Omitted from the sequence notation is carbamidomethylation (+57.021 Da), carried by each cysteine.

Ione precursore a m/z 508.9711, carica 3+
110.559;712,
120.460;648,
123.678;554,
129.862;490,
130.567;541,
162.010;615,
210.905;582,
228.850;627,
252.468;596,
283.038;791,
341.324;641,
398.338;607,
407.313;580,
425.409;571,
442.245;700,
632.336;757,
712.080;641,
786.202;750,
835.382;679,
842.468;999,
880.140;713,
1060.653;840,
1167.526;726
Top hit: LLETLLPLSDLAAR (uncertain, 60%)
Peak identities:
  842.47 y8
  632.34 y6

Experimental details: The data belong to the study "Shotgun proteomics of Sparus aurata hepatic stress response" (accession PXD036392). The sample material stems from Sparus aurata. Peptides were generated by digestion with trypsin. Acquisition instrument: Q Exactive.